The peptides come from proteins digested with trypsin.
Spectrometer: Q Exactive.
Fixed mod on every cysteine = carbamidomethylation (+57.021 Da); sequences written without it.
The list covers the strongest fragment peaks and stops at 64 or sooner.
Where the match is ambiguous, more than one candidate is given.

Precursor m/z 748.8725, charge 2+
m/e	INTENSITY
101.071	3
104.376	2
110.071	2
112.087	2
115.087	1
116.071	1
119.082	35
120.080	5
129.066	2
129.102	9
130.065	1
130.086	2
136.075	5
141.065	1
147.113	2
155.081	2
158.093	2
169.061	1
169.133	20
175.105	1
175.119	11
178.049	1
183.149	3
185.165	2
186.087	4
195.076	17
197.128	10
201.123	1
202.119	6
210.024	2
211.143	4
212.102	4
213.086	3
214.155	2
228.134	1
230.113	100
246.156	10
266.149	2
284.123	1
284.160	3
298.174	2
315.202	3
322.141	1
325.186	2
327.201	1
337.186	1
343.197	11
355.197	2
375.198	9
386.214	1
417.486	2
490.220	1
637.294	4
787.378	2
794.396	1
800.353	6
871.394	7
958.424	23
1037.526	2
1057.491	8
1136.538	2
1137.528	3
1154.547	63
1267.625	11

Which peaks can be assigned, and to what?
101.071 = immonium Q; 112.087 = immonium R-NH3; 120.080 = immonium F; 136.075 = immonium Y; 158.093 = y1-NH3; 169.133 = int PV-CO; 175.119 = y1; 183.149 = int LP-CO; 197.128 = int PV; 202.119 = a2; 211.143 = int LP; 212.102 = b2-H2O; 213.086 = b2-NH3; 230.113 = b2; 246.156 = y2; 266.149 = int PVS-H2O; 284.160 = int PVS; 315.202 = a3; 322.141 = int SAY; 325.186 = b3-H2O; 343.197 = b3; 355.197 = int PVSA; 375.198 = y3; 490.220 = y4; 637.294 = y5; 800.353 = y6; 871.394 = y7; 958.424 = y8; 1057.491 = y9; 1136.538 = y10-H2O; 1137.528 = y10-NH3; 1154.547 = y10; 1267.625 = y11

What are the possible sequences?
1. TQLPVSAYFDEAR: 0.99

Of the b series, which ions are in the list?
b2 and b3.